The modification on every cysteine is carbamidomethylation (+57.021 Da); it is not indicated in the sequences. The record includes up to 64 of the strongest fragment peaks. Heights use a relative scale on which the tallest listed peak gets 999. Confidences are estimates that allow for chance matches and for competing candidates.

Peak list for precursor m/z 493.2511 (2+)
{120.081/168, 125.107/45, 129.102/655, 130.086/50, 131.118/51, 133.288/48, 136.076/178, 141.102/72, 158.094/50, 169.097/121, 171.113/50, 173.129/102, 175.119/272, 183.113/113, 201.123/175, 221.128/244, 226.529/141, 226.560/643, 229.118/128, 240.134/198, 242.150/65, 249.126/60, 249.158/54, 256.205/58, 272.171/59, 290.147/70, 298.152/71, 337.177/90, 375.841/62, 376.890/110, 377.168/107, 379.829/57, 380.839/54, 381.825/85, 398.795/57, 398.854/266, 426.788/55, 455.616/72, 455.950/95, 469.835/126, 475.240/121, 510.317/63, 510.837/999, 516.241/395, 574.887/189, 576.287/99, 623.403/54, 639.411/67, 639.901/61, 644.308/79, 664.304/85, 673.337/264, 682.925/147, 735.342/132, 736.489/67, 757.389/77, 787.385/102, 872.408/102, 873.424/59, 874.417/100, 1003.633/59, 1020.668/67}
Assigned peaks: {"175.12": "y(1)", "290.15": "y(2)", "516.24": "y(4)", "644.31": "y(5)", "757.39": "y(6)", "872.41": "y(7)", "229.12": "b(2)", "158.09": "y(1)-NH3", "201.12": "a(2)"}
Call: LDLQPEDR, 0.99
Formula: C41H68N12O16; Cleavages seen: 6 of 7; Source protein: sphingolipid C(9)-methyltransferase (FOMPIDRAFT_1044244, S8F2T0); Neutral mass: 984.488 Da; Residues whose order the peaks leave open: P5-E6

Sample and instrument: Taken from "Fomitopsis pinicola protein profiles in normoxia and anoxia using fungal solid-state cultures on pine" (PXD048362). The sample was obtained from Fomitopsis pinicola. Protease for the digest: trypsin. Instrument used: Orbitrap Exploris 480.